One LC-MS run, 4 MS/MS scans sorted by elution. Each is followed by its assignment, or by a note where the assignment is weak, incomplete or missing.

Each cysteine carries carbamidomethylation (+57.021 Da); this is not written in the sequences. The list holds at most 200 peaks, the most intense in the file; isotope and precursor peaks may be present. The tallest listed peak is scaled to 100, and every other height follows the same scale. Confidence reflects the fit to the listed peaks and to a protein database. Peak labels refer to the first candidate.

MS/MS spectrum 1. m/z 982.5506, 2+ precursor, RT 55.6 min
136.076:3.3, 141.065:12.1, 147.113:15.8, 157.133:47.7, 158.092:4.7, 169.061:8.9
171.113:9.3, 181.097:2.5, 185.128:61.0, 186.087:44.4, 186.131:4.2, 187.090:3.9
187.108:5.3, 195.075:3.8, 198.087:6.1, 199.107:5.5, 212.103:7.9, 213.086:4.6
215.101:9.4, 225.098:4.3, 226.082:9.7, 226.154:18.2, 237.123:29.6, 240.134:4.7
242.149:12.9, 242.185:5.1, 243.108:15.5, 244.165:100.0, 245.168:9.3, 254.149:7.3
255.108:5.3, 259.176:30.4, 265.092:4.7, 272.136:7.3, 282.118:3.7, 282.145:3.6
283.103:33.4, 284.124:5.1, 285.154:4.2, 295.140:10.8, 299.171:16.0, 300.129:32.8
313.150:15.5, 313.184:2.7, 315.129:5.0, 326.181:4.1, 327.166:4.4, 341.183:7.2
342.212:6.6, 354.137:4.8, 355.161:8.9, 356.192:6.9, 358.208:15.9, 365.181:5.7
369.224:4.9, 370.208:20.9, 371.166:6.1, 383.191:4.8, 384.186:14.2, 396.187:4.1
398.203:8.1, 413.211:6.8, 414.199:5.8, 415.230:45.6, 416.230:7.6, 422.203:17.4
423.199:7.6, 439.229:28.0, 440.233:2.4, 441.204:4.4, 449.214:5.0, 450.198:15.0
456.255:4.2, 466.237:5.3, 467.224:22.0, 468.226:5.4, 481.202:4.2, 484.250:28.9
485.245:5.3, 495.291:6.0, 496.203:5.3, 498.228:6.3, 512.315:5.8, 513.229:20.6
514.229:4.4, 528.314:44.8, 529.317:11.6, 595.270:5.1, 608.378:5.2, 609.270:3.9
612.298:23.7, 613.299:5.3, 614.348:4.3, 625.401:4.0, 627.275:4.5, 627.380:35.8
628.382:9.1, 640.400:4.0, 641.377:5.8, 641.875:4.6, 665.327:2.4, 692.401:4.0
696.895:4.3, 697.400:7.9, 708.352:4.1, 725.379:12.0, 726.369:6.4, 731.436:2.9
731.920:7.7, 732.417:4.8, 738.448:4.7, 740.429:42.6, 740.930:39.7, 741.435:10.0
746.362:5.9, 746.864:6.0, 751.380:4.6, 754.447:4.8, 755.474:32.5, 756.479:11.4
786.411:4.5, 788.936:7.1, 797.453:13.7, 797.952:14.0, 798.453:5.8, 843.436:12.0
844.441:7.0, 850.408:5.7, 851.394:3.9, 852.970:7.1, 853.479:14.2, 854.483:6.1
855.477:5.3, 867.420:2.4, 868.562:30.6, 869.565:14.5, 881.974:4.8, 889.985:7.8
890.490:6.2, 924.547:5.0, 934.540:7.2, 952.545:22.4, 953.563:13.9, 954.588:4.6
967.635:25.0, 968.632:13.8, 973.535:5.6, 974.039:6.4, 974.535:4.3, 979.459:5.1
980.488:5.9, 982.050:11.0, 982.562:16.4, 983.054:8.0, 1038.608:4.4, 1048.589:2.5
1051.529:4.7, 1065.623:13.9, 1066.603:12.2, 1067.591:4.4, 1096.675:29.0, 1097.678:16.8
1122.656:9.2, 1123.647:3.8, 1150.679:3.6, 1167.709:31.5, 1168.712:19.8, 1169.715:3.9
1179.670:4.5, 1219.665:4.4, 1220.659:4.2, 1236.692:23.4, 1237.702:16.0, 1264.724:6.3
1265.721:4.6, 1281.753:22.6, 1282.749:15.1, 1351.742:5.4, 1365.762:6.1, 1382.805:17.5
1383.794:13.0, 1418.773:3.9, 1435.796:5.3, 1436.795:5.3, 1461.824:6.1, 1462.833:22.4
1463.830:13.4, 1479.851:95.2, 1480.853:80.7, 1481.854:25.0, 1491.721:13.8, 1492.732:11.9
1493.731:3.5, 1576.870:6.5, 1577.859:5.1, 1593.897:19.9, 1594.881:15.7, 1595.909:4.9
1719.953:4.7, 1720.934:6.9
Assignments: 147.113 (y1) | 157.133 (a2) | 158.092 (internal GQ-CO) | 171.113 (internal LG) | 181.097 (internal PT-H2O) | 185.128 (b2) | 186.087 (internal GQ) | 186.131 (b2 isotope) | 187.090 (internal GQ isotope) | 199.107 (internal PT) | 212.103 (internal NP) | 226.154 (y2-H2O) | 242.149 (b3) | 242.185 (internal LK) | 243.108 (internal QN) | 244.165 (y2) | 245.168 (y2 isotope) | 285.154 (internal LGN) | 295.140 (internal NPT-H2O) | 299.171 (internal LGQ) | 300.129 (internal GQN) | 313.150 (internal NPT) | 315.129 (internal NAE) | 341.183 (y3-NH3) | 342.212 (a4) | 358.208 (y3) | 370.208 (b4) | 384.186 (internal PTNA) | 398.203 (y4-NH3) | 413.211 (internal LGQN) | 414.199 (internal NAEV) | 415.230 (y4) | 416.230 (y4 isotope) | 456.255 (a5) | 466.237 (b5-H2O) | 467.224 (b5-NH3) | 468.226 (b5-NH3 isotope) | 484.250 (b5) | 513.229 (internal PTNAE) | 514.229 (internal PTNAE isotope) | 528.314 (y5) | 529.317 (y5 isotope) | 612.298 (internal PTNAEV) | 613.299 (internal PTNAEV isotope) | 627.380 (y6) | 628.382 (y6 isotope) | 641.377 (y12(2+)) | 641.875 (y12(2+) isotope) | 665.327 (b7-NH3) | 731.920 (y14-NH3(2+)) | 732.417 (y14-NH3(2+) isotope) | 738.448 (y7-NH3) | 740.429 (y14(2+)) | 740.930 (y14(2+) isotope) | 741.435 (y14(2+) 2nd isotope) | 755.474 (y7) | 756.479 (y7 isotope) | 788.936 (y15-NH3(2+)) | 797.453 (y15(2+)) | 797.952 (y15(2+) isotope) | 798.453 (y15(2+) 2nd isotope) | 850.408 (b9-NH3) | 852.970 (y16-NH3(2+)) | 853.479 (y16-NH3(2+) isotope) | 868.562 (y8) | 869.565 (y8 isotope) | 889.985 (y17(2+)) | 890.490 (y17(2+) isotope) | 967.635 (y9) | 968.632 (y9 isotope) | 973.535 (p-NH3(2+)) | 974.039 (p-NH3(2+) isotope) | 974.535 (p-NH3(2+) 2nd isotope) | 982.050 (p(2+)) | 1096.675 (y10) | 1097.678 (y10 isotope) | 1150.679 (y11-NH3) | 1167.709 (y11) | 1168.712 (y11 isotope) | 1169.715 (y11 2nd isotope) | 1264.724 (y12-NH3) | 1265.721 (y12-NH3 isotope) | 1281.753 (y12) | 1282.749 (y12 isotope) | 1365.762 (y13-NH3) | 1382.805 (y13) | 1418.773 (b14-NH3) | 1435.796 (b14) | 1436.795 (b14 isotope) | 1461.824 (y14-H2O) | 1462.833 (y14-NH3) | 1463.830 (y14-NH3 isotope) | 1479.851 (y14) | 1480.853 (y14 isotope) | 1481.854 (y14 2nd isotope) | 1576.870 (y15-NH3) | 1593.897 (y15) | 1719.953 (b17)
Sequence: ALGQNPTNAEVLKVLGNPK at M+1 (90%)

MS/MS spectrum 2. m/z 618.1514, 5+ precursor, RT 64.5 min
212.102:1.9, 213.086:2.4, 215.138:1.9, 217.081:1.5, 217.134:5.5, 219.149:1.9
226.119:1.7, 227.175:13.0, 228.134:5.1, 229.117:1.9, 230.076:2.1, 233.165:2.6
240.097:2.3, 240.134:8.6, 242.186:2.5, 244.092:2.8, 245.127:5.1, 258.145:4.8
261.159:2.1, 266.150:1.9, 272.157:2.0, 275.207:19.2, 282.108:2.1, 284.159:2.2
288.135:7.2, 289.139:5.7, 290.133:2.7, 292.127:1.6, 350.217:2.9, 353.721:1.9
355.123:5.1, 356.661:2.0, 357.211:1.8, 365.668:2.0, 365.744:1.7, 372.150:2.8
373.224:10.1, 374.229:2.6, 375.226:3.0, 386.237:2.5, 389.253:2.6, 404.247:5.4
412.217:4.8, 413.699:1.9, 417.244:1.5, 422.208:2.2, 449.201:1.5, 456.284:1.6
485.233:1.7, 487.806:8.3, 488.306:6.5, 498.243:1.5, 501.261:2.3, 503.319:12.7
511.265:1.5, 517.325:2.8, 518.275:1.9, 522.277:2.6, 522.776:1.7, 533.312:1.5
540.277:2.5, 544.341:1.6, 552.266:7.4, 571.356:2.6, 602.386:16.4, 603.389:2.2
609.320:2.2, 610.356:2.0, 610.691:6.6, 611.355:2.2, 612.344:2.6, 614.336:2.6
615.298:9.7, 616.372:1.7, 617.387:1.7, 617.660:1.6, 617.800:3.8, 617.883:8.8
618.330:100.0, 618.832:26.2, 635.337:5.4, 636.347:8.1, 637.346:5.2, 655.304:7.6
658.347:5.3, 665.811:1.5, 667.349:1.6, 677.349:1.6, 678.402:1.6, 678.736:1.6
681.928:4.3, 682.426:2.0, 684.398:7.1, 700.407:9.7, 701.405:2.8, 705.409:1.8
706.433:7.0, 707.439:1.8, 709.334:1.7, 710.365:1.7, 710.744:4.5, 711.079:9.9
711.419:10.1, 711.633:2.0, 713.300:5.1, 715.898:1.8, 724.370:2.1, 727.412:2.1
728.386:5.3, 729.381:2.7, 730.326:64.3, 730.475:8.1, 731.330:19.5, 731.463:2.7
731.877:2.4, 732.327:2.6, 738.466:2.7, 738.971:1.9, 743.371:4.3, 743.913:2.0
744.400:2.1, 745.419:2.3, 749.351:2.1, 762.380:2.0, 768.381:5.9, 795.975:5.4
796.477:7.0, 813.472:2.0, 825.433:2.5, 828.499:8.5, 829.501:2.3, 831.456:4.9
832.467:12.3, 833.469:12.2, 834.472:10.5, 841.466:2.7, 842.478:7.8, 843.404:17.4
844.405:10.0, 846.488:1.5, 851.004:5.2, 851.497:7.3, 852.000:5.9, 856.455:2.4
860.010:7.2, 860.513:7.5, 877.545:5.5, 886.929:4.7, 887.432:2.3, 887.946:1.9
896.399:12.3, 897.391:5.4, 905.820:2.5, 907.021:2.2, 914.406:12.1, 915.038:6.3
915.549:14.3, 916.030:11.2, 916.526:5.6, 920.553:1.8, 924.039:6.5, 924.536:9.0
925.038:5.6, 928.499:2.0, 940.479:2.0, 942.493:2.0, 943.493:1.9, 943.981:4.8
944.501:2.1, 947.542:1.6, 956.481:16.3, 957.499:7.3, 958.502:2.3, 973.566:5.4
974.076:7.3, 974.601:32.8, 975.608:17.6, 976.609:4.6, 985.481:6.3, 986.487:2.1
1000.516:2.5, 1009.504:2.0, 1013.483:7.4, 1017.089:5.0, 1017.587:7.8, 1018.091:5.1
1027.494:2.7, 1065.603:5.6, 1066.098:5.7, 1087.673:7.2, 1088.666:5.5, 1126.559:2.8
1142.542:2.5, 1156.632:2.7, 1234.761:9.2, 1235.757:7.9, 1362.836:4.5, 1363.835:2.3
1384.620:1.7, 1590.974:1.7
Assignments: 227.175 (b2) | 266.150 (internal PSV-H2O) | 275.207 (y2) | 284.159 (internal PSV) | 357.211 (internal DIK) | 365.744 (y6(2+)) | 372.150 (internal QQD) | 373.224 (internal PFK) | 374.229 (internal PFK isotope) | 386.237 (y3-H2O) | 389.253 (internal IKF) | 404.247 (y3) | 412.217 (internal PSVQ) | 485.233 (internal QQDI) | 487.806 (y8(2+)) | 488.306 (y8(2+) isotope) | 503.319 (y4) | 518.275 (b9-H2O(2+)) | 540.277 (internal PSVQQ) | 544.341 (y9(2+)) | 571.356 (internal PFKVV) | 602.386 (y5) | 603.389 (y5 isotope) | 614.336 (p-H2O(5+)) | 616.372 (y15(3+)) | 655.304 (internal PSVQQD) | 678.402 (y17(3+)) | 678.736 (y17(3+) isotope) | 681.928 (y11(2+)) | 682.426 (y11(2+) isotope) | 710.744 (y18(3+)) | 711.079 (y18(3+) isotope) | 711.419 (y18(3+) 2nd isotope) | 727.412 (b6) | 730.475 (y6) | 738.466 (y12(2+)) | 738.971 (y12(2+) isotope) | 795.975 (y13(2+)) | 796.477 (y13(2+) isotope) | 813.472 (a7) | 841.466 (b7) | 851.004 (y14-H2O(2+)) | 851.497 (y14-NH3(2+)) | 852.000 (y14-NH3(2+) isotope) | 860.010 (y14(2+)) | 860.513 (y14(2+) isotope) | 877.545 (y7) | 915.038 (y15-H2O(2+)) | 924.039 (y15(2+)) | 924.536 (y15(2+) isotope) | 925.038 (y15(2+) 2nd isotope) | 928.499 (a8) | 956.481 (b8) | 973.566 (y16(2+)) | 974.076 (y16(2+) isotope) | 974.601 (y8) | 975.608 (y8 isotope) | 976.609 (y8 2nd isotope) | 1017.089 (y17(2+)) | 1017.587 (y17(2+) isotope) | 1018.091 (y17(2+) 2nd isotope) | 1065.603 (y18(2+)) | 1066.098 (y18(2+) isotope) | 1087.673 (y9) | 1234.761 (y10) | 1235.757 (y10 isotope) | 1362.836 (y11) | 1363.835 (y11 isotope) | 1590.974 (y13)
Sequence: LIGRTWNDPSVQQDIKFLPFKVVEKK at M+1 (90%)
Source protein: Endoplasmic reticulum chaperone BiP (HSPA5, P11021) | Taxon: Homo sapiens

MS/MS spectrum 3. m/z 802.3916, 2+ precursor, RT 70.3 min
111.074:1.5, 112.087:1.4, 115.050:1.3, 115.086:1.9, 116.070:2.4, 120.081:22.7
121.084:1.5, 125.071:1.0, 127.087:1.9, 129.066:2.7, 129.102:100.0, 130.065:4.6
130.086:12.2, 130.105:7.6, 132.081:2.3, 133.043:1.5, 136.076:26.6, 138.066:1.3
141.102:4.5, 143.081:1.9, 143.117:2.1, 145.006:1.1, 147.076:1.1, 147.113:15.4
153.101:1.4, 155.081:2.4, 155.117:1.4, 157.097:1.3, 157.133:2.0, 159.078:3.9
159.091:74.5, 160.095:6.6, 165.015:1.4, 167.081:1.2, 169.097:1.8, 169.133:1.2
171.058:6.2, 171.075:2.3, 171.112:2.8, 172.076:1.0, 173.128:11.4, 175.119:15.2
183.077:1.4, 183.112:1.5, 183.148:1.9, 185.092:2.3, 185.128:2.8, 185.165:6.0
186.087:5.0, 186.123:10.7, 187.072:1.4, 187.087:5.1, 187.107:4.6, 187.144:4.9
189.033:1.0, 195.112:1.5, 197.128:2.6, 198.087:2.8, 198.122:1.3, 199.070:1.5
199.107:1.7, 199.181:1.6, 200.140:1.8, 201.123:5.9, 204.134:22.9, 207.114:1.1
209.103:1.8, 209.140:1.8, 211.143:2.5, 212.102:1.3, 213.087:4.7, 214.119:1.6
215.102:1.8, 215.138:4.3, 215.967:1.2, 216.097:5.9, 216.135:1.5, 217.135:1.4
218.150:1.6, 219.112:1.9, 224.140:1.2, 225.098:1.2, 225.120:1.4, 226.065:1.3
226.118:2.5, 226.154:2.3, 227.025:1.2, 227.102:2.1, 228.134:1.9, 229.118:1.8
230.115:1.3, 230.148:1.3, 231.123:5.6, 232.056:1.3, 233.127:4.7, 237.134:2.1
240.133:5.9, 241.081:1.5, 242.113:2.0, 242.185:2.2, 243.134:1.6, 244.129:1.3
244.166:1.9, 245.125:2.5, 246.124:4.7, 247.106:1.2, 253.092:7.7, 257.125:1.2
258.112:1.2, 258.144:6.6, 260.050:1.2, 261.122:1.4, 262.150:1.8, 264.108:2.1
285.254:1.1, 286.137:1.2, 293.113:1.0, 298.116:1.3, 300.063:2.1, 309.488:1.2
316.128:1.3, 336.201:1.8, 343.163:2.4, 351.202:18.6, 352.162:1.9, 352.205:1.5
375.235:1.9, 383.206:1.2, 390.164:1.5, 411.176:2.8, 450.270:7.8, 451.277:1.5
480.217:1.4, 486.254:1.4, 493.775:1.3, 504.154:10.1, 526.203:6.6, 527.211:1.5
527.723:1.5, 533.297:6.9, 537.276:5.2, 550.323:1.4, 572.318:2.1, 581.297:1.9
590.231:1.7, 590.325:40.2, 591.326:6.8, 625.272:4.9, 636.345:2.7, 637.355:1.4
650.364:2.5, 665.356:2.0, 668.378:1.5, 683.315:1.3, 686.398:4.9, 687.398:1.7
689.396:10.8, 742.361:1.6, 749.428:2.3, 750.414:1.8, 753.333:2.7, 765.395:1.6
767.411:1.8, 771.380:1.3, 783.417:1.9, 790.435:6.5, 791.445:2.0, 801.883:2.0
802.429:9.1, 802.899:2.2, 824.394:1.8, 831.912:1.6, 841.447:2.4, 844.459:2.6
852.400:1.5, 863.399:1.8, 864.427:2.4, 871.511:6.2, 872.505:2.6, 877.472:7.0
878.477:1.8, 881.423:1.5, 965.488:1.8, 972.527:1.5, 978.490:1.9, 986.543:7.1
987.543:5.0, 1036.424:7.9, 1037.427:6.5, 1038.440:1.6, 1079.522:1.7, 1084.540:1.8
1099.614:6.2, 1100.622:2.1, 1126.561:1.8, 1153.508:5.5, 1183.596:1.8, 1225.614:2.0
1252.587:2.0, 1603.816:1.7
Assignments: 120.081 (imm F) | 121.084 (imm F isotope) | 129.102 (y1-H2O) | 130.086 (y1-NH3) | 130.105 (y1-H2O isotope) | 133.043 (imm C(cam)) | 147.113 (y1) | 159.091 (imm W) | 160.095 (imm W isotope) | 186.123 (y2-H2O) | 187.107 (y2-NH3) | 204.134 (y2) | 286.137 (internal LDG) | 336.201 (internal HVV) | 351.202 (y3) | 352.205 (y3 isotope) | 450.270 (y4) | 451.277 (y4 isotope) | 493.775 (y9(2+)) | 686.398 (y6) | 687.398 (y6 isotope) | 871.511 (y8) | 986.543 (y9) | 987.543 (y9 isotope) | 1099.614 (y10) | 1100.622 (y10 isotope)
Sequence: (carb)-CDWLDGKHVVFGK (90%)
Source protein: Peptidyl-prolyl cis-trans isomerase H (PPIH, O43447) | Taxon: Homo sapiens

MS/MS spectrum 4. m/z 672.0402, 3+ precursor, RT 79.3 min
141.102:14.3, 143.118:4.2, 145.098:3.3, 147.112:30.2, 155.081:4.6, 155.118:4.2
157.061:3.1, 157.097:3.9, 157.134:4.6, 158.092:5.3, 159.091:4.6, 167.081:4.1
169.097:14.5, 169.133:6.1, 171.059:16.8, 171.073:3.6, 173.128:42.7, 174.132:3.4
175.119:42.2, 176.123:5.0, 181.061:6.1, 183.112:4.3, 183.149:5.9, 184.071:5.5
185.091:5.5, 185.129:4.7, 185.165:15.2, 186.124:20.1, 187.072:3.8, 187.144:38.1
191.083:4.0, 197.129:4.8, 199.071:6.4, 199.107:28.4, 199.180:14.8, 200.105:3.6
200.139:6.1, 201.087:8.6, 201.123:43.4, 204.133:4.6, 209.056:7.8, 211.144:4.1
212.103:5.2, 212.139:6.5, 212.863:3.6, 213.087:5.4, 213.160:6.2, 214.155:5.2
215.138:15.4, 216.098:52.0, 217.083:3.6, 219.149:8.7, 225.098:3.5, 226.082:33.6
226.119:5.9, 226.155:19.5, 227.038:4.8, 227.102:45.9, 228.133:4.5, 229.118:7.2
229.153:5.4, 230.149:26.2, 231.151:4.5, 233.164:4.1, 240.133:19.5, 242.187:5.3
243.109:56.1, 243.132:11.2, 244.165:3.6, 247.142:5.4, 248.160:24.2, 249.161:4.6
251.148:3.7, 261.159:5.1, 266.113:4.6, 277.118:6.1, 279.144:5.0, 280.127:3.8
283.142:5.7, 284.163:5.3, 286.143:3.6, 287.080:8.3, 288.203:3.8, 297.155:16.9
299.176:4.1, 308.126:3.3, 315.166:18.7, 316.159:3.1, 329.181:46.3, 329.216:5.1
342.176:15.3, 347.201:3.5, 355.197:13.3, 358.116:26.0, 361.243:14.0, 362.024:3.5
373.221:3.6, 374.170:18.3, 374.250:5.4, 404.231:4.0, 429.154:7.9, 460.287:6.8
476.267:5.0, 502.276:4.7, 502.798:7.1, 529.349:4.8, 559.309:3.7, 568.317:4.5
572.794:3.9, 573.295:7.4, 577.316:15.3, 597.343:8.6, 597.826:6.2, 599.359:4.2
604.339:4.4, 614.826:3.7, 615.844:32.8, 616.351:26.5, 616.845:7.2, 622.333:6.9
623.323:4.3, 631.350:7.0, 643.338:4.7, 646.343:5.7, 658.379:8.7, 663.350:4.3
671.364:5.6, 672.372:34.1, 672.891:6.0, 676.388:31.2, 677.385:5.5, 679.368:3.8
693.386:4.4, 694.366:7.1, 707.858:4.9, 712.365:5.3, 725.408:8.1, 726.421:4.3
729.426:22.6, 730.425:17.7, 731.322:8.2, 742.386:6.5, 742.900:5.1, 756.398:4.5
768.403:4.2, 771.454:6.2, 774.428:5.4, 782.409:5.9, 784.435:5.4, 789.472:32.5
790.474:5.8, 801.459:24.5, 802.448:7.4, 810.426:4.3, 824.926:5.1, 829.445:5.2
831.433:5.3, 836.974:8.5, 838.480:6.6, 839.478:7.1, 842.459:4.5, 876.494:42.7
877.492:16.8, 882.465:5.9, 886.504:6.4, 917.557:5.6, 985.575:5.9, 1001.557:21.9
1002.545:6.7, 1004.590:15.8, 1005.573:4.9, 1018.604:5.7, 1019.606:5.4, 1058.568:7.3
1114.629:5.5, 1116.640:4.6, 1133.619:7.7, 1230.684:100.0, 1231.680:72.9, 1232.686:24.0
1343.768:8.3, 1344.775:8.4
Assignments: 158.092 (y1-NH3) | 175.119 (y1) | 176.123 (y1 isotope) | 225.098 (b2-H2O) | 226.082 (b2-NH3) | 243.109 (b2) | 288.203 (y2) | 297.155 (internal QVS-H2O) | 315.166 (internal QVS) | 342.176 (b3) | 355.197 (internal PEK) | 502.798 (y8(2+)) | 529.349 (y4) | 615.844 (y10(2+)) | 616.351 (y10(2+) isotope) | 643.338 (b11(2+)) | 658.379 (y5) | 729.426 (y6) | 730.425 (y6 isotope) | 836.974 (y14(2+)) | 876.494 (y7) | 877.492 (y7 isotope) | 886.504 (y15(2+)) | 1004.590 (y8) | 1133.619 (y9) | 1230.684 (y10) | 1231.680 (y10 isotope) | 1232.686 (y10 2nd isotope) | 1343.768 (y11) | 1344.775 (y11 isotope)
Sequence: NQVSQ(deam)LLPEKFAEQLIR (55%); NQVSQLLPEKFAEQLIR at M+1 (35%)
Deamidation and a 13C precursor both add about 1 Da.
Source protein: Deoxynucleoside triphosphate triphosphohydrolase SAMHD1 (SAMHD1, Q9Y3Z3) | Taxon: Homo sapiens

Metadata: Sample source (organism): Homo sapiens. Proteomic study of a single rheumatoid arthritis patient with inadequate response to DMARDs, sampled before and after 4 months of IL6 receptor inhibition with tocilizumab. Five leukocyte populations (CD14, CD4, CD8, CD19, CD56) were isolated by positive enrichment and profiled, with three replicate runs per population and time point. Protein cleavage by trypsin. Acquired with HCD fragmentation.